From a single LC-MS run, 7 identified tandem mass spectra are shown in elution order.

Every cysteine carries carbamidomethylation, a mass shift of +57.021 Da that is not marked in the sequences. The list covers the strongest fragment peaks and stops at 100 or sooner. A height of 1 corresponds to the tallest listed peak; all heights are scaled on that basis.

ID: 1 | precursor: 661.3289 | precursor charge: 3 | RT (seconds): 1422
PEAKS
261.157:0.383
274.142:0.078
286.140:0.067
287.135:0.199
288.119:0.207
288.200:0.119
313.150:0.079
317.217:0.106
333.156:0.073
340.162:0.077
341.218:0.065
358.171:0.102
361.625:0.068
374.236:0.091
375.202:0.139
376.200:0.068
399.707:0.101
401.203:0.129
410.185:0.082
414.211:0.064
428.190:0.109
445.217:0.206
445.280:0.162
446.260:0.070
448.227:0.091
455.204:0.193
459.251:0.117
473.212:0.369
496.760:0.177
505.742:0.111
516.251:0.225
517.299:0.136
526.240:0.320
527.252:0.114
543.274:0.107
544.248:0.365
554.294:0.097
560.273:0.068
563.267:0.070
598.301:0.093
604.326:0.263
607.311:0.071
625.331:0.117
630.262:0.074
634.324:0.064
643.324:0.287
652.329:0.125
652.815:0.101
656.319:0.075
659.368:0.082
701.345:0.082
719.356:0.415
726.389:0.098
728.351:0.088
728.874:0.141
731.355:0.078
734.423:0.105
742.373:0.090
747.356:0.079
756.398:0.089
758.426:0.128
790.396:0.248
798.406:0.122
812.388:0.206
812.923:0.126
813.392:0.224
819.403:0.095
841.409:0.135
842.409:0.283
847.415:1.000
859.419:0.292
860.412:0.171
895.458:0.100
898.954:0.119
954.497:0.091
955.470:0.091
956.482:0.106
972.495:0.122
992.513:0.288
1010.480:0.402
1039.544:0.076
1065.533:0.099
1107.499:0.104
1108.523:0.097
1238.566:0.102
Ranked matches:
* TATINAATDLYGADSAEVAK (confidence 0.99)
Order taken from the database: T1-T3, I4-D9, V18-K20
Fragment annotation: 317.217 y3 | 446.260 y4 | 517.299 y5 | 604.326 y6 | 719.356 y7 | 790.396 y8 | 847.415 y9 | 1010.480 y10 | 505.742 y10 2+ | 274.142 b3 | 859.419 b9 | 972.495 b10 | 701.345 y7-H2O | 554.294 b6-H2O | 625.331 b7-H2O | 726.389 b8-H2O | 841.409 b9-H2O | 954.497 b10-H2O | 955.470 b10-NH3 | 288.119 internal ATD | 358.171 internal NAAT | 401.203 internal ATDL

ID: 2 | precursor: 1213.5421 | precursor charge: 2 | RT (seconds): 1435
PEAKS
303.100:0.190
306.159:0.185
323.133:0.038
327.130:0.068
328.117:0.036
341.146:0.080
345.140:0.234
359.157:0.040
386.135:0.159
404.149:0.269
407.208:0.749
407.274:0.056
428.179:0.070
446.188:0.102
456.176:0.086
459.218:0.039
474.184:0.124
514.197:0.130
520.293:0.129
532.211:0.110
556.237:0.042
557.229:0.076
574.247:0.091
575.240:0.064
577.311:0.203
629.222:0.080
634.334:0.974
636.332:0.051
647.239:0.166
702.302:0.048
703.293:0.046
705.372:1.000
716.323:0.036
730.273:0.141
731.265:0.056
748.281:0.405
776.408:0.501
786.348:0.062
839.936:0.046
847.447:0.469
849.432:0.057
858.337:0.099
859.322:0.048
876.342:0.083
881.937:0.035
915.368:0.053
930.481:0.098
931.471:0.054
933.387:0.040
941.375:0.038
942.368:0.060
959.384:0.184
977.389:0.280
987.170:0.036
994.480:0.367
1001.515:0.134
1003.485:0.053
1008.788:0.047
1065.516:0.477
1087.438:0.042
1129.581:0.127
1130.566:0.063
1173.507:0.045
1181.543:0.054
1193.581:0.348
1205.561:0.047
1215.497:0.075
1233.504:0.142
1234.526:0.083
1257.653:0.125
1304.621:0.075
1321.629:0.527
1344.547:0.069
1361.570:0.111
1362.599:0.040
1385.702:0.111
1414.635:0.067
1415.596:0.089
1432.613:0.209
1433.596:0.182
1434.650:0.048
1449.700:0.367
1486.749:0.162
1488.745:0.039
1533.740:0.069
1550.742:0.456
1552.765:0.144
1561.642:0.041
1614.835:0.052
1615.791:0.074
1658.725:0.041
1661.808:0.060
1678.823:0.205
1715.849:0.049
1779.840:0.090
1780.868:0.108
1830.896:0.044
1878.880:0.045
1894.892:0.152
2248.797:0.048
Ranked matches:
* (ac)-METQDTQTQQQAM(ox)AAAGGITMR (confidence 0.99)
Order taken from the database: M1-E2, M21-R22
Fragment annotation: 306.159 y2 | 407.208 y3 | 520.293 y4 | 577.311 y5 | 634.334 y6 | 705.372 y7 | 776.408 y8 | 847.447 y9 | 994.480 y10 | 1065.516 y11 | 1193.581 y12 | 1321.629 y13 | 1449.700 y14 | 1550.742 y15 | 1678.823 y16 | 1779.840 y17 | 1894.892 y18 | 303.100 b2 | 404.149 b3 | 532.211 b4 | 647.239 b5 | 748.281 b6 | 876.342 b7 | 977.389 b8 | 1233.504 b10 | 1361.570 b11 | 1432.613 b12 | 930.481 y10-CH4SO | 1001.515 y11-CH4SO | 1129.581 y12-CH4SO | 1304.621 y13-NH3 | 1385.702 y14-CH4SO | 1486.749 y15-CH4SO | 1533.740 y15-NH3 | 1715.849 y17-CH4SO | 386.135 b3-H2O | 514.197 b4-H2O | 629.222 b5-H2O | 730.273 b6-H2O | 731.265 b6-NH3 | 858.337 b7-H2O | 859.322 b7-NH3 | 959.384 b8-H2O | 1087.438 b9-H2O | 1215.497 b10-H2O | 1344.547 b11-NH3 | 1415.596 b12-NH3 | 1561.642 b13-H2O | 1181.543 precursor-CH4SO 2+ | 327.130 internal TQD-H2O | 341.146 internal ETQ-H2O | 345.140 internal TQD | 359.157 internal ETQ | 446.188 internal TQDT | 459.218 internal TQTQ | 474.184 internal ETQD

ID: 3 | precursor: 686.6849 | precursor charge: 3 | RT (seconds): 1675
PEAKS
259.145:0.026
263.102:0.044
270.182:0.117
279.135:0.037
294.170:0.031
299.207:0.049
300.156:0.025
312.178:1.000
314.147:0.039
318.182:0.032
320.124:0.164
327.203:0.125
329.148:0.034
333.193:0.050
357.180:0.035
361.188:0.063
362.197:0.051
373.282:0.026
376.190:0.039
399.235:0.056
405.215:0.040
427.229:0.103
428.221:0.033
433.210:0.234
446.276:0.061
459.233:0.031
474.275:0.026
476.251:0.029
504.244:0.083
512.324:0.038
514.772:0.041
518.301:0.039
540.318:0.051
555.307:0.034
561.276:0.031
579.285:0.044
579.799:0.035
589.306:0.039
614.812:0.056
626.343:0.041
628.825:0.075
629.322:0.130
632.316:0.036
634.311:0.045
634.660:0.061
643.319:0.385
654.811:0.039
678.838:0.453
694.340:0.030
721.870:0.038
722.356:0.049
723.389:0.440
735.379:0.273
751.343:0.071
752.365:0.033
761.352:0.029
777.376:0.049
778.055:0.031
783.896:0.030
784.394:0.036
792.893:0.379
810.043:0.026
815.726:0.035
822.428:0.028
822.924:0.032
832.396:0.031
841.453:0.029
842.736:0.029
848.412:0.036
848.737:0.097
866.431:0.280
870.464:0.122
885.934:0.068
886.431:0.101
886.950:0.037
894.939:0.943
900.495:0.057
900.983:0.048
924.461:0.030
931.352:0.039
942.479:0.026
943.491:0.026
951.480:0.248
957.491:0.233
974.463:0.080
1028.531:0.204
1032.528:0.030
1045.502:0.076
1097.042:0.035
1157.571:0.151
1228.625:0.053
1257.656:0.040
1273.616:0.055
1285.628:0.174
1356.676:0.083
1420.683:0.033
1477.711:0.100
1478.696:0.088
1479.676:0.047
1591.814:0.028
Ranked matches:
* GVIGFDLAGAEASFPAKDHR (confidence 0.99)
Order taken from the database: G1-V2, K17-D18
Fragment annotation: 312.178 y2 | 555.307 y4 | 626.343 y5 | 723.389 y6 | 362.197 y6 2+ | 870.464 y7 | 957.491 y8 | 1028.531 y9 | 514.772 y9 2+ | 1157.571 y10 | 579.285 y10 2+ | 1228.625 y11 | 614.812 y11 2+ | 1285.628 y12 | 643.319 y12 2+ | 1356.676 y13 | 678.838 y13 2+ | 735.379 y14 2+ | 792.893 y15 2+ | 866.431 y16 2+ | 894.939 y17 2+ | 951.480 y18 2+ | 634.660 y18 3+ | 270.182 b3 | 327.203 b4 | 474.275 b5 | 589.306 b6 | 942.479 b19 2+ | 294.170 y2-H2O | 634.311 y12-H2O 2+ | 783.896 y15-H2O 2+ | 784.394 y15-NH3 2+ | 885.934 y17-H2O 2+ | 886.431 y17-NH3 2+ | 299.207 a4 | 446.276 a5 | 263.102 internal FD | 300.156 internal DLA | 318.182 internal IGF | 320.124 internal GFD | 329.148 internal AGAE | 357.180 internal DLAG | 376.190 internal FDL | 433.210 internal IGFD

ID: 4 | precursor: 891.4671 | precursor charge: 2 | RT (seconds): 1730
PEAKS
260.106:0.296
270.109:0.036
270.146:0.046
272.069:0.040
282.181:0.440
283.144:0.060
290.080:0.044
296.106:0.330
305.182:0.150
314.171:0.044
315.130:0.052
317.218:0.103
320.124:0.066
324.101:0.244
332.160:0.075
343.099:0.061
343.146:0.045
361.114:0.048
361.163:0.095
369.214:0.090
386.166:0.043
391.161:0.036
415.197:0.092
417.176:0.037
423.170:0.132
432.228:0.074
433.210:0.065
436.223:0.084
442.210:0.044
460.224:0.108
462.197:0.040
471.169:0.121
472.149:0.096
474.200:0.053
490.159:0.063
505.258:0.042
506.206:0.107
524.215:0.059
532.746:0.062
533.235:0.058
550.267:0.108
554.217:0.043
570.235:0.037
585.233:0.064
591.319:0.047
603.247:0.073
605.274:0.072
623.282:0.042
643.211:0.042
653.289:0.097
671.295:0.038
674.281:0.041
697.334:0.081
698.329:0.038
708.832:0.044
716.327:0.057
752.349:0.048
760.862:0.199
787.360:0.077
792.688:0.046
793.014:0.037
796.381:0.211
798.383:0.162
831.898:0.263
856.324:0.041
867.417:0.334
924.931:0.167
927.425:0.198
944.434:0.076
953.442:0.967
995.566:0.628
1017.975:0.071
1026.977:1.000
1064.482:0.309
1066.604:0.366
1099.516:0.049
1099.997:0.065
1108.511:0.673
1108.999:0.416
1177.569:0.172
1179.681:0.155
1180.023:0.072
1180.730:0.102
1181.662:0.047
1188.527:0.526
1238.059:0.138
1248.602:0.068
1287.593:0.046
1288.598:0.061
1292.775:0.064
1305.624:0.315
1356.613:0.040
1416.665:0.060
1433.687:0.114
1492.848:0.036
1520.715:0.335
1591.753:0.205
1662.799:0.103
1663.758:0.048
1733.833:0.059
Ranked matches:
* ECAELLAPLAQGGTPVR (confidence 0.90)
Order taken from the database: E1-C2, P8-R17
Fragment annotation: 995.566 y10 | 1066.604 y11 | 1179.681 y12 | 1292.775 y13 | 1492.848 y15 | 290.080 b2 | 361.114 b3 | 490.159 b4 | 603.247 b5 | 716.327 b6 | 787.360 b7 | 272.069 b2-H2O | 472.149 b4-H2O | 585.233 b5-H2O | 698.329 b6-H2O

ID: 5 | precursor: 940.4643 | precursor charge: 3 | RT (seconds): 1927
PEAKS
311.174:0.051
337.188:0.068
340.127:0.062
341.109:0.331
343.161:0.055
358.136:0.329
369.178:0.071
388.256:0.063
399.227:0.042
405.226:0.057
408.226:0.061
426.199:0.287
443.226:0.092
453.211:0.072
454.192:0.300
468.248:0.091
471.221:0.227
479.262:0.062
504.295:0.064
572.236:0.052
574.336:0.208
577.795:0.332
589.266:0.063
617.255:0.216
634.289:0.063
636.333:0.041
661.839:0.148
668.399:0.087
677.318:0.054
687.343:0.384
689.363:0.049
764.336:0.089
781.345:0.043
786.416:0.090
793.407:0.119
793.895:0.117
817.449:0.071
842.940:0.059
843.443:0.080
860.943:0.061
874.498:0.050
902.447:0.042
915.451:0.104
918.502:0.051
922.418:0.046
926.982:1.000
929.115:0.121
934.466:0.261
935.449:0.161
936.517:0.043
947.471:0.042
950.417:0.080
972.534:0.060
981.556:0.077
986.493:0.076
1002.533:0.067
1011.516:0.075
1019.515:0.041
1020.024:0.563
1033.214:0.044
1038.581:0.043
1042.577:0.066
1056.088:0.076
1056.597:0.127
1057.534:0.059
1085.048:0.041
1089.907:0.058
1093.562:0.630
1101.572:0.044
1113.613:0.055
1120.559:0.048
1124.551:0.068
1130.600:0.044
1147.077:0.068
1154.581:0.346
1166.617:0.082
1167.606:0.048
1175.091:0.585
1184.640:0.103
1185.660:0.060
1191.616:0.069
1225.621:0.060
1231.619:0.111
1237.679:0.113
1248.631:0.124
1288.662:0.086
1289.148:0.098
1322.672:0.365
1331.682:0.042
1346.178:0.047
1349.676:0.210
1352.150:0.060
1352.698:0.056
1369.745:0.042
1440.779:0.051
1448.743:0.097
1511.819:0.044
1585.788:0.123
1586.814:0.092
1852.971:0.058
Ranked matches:
* QDNLYFWPAVHVTGATSDKDWGALK (confidence 0.99)
Order taken from the database: P8-A9, S17-D18, G22-K25
Fragment annotation: 388.256 y4 | 574.336 y5 | 689.363 y6 | 817.449 y7 | 1019.515 y9 | 1120.559 y10 | 1191.616 y11 | 1248.631 y12 | 1349.676 y13 | 1448.743 y14 | 1585.788 y15 | 793.407 y15 2+ | 842.940 y16 2+ | 1852.971 y18 | 926.982 y18 2+ | 1020.024 y19 2+ | 1093.562 y20 2+ | 1175.091 y21 2+ | 1231.619 y22 2+ | 1288.662 y23 2+ | 1346.178 y24 2+ | 358.136 b3 | 471.221 b4 | 634.289 b5 | 781.345 b6 | 915.451 y8-NH3 | 1331.682 y13-H2O | 1011.516 y19-NH3 2+ | 1085.048 y20-NH3 2+ | 340.127 b3-H2O | 341.109 b3-NH3 | 453.211 b4-H2O | 454.192 b4-NH3 | 617.255 b5-NH3 | 764.336 b6-NH3 | 950.417 b7-NH3 | 677.318 b11-H2O 2+ | 935.449 b17-H2O 2+ | 443.226 a4 | 934.466 precursor-H2O 3+ | 343.161 internal DNL | 405.226 internal PAVH | 504.295 internal PAVHV | 843.443 y16 2+ isotope

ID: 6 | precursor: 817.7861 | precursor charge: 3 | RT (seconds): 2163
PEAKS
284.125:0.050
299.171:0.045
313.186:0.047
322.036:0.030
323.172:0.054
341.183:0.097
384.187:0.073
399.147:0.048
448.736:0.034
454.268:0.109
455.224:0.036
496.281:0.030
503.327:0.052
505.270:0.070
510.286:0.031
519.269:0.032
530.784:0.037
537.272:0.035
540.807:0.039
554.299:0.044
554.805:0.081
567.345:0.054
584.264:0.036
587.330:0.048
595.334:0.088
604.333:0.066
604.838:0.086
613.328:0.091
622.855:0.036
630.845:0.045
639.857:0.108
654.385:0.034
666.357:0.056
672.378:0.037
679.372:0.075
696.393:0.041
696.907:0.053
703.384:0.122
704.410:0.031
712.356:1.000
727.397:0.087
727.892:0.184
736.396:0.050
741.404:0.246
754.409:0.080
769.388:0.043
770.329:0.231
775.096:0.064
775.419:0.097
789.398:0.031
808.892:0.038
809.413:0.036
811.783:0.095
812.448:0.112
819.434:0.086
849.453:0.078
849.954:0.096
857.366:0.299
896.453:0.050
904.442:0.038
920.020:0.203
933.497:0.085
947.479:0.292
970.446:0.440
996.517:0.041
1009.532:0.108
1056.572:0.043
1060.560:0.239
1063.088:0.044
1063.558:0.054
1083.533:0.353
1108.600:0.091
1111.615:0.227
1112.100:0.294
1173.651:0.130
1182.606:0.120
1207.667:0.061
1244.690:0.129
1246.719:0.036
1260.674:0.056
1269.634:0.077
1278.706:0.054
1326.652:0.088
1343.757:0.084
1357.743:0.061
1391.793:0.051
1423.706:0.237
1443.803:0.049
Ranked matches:
* KTPSAQPGEIVVALIEDEATVKR (confidence 0.99)
Order taken from the database: K1-T2, S4-Q6, P7-E9, E16-A19, T20-R23
Fragment annotation: 503.327 y4 | 947.479 y8 | 1060.560 y9 | 530.784 y9 2+ | 1173.651 y10 | 587.330 y10 2+ | 1244.690 y11 | 622.855 y11 2+ | 1343.757 y12 | 672.378 y12 2+ | 920.020 y17 2+ | 1063.088 y20 2+ | 1111.615 y21 2+ | 741.404 y21 3+ | 613.328 b6 | 896.453 b9 | 1009.532 b10 | 505.270 b10 2+ | 1108.600 b11 | 554.805 b11 2+ | 1207.667 b12 | 604.333 b12 2+ | 1278.706 b13 | 639.857 b13 2+ | 1391.793 b14 | 696.393 b14 2+ | 595.334 b12-H2O 2+ | 1260.674 b13-H2O | 630.845 b13-H2O 2+ | 811.783 precursor-H2O 3+ | 284.125 internal PGE | 384.187 internal PSAQ | 496.281 internal PGEIV | 604.838 b12 2+ isotope

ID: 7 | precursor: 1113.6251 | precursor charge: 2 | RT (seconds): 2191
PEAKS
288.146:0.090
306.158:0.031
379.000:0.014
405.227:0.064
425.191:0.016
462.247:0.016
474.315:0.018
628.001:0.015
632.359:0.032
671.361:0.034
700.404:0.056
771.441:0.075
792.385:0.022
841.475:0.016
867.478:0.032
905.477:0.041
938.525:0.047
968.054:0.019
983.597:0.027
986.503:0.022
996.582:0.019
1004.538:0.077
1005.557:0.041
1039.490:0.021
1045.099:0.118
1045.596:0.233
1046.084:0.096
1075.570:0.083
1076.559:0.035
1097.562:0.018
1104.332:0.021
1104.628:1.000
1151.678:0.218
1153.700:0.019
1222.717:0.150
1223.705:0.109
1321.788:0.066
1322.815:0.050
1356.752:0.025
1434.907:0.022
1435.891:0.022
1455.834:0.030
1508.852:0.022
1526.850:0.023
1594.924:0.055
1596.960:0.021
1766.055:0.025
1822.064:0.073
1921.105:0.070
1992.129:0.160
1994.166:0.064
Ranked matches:
* HPAVGGLCLVAPALVAPEVLSR (confidence 0.99)
Order taken from the database: G6-L7, P12-A13, P17-E18, V19-R22
Fragment annotation: 474.315 y4 | 700.404 y6 | 771.441 y7 | 983.597 y9 | 1151.678 y11 | 1222.717 y12 | 1321.788 y13 | 1594.924 y15 | 1822.064 y18 | 1921.105 y19 | 1992.129 y20 | 996.582 y20 2+ | 1045.099 y21 2+ | 306.158 b3 | 405.227 b4 | 462.247 b5 | 632.359 b7 | 792.385 b8 | 905.477 b9 | 1004.538 b10 | 1075.570 b11 | 1356.752 b14 | 1455.834 b15 | 1526.850 b16 | 288.146 b3-H2O | 1508.852 b16-H2O | 1104.628 precursor-H2O 2+ | 1045.596 y21 2+ isotope

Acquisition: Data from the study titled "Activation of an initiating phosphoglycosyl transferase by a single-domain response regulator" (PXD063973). The sample under study is from Myxococcus xanthus DK 1622. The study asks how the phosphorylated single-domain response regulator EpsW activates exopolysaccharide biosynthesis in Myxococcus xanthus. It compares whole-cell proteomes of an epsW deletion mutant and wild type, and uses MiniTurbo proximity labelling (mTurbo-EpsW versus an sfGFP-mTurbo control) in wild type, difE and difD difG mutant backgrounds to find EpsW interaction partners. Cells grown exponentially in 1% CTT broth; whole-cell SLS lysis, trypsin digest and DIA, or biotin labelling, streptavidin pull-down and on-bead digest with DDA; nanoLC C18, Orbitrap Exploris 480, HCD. Sample details: strain: DK1622 background; material: cells. Digestion protease: trypsin. The spectra come from Orbitrap Exploris 480, and fragmentation was by HCD.